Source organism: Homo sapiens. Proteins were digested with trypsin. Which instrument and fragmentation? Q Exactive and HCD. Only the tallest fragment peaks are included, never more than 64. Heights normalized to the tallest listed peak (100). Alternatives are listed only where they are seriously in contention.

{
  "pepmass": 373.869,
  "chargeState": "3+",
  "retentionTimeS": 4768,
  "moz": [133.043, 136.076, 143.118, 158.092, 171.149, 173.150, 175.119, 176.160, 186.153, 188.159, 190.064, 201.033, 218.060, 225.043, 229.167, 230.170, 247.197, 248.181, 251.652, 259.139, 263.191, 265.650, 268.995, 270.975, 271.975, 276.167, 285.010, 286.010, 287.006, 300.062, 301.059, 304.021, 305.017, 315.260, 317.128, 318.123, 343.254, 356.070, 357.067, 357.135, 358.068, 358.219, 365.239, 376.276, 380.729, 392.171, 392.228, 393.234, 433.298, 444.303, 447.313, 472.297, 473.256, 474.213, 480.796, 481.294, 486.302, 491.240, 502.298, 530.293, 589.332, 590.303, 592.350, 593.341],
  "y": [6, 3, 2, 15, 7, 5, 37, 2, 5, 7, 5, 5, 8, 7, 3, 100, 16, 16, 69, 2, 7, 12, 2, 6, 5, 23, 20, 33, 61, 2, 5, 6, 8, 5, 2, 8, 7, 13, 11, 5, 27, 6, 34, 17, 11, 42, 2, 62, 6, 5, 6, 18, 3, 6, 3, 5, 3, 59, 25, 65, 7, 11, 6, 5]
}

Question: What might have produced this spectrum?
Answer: (tmt)-YHVVGC(cam)R
Match probability: 0.98

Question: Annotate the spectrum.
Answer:
immonium C(cam) 133.043
immonium Y 136.076
y1-NH3 158.092
y1 175.119
whole tag 230.170
b2^2 265.650
internal VGC(cam) 317.128
y2-NH3 318.123
a1 365.239
y3 392.171
b1 393.234
y4-NH3 474.213
y4 491.240
a2 502.298
b2 530.293
y5 590.303

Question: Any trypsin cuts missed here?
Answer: Missed sites: 0.

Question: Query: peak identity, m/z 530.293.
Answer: m/z 530.293 is labelled b2, which refers to the first 2 residues (YH), charge 1+.